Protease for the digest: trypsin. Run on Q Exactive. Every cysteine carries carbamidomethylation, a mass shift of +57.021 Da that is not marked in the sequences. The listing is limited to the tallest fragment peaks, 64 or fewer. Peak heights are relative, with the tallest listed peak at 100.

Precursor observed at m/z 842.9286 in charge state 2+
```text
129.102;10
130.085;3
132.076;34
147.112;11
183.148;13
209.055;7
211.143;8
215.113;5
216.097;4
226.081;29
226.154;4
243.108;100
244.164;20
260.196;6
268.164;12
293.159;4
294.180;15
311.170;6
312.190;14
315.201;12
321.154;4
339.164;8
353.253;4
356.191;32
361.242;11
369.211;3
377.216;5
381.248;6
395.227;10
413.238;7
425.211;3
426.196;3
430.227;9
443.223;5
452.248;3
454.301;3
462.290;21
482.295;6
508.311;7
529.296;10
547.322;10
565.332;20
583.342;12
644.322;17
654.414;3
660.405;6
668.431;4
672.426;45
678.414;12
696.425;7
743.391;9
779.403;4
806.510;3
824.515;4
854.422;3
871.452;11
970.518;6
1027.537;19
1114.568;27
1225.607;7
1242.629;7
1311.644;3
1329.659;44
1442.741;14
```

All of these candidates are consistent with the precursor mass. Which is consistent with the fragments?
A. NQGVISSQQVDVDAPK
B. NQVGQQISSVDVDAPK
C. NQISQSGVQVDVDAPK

Pick C, NQISQSGVQVDVDAPK.

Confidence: high
Peak annotations: 129.102 -> y1-H2O, 130.085 -> y1-NH3, 147.112 -> y1, 215.113 -> a2, 216.097 -> internal SQ, 226.081 -> b2-NH3, 226.154 -> y2-H2O, 243.108 -> b2, 244.164 -> y2, 315.201 -> y3, 339.164 -> b3-NH3, 356.191 -> b3, 425.211 -> b4-H2O, 426.196 -> b4-NH3, 430.227 -> y4, 443.223 -> b4, 529.296 -> y5, 644.322 -> y6, 743.391 -> y7, 854.422 -> y8-NH3, 871.452 -> y8, 970.518 -> y9, 1027.537 -> y10, 1114.568 -> y11, 1225.607 -> y12-NH3, 1242.629 -> y12, 1311.644 -> y13-H2O, 1329.659 -> y13, 1442.741 -> y14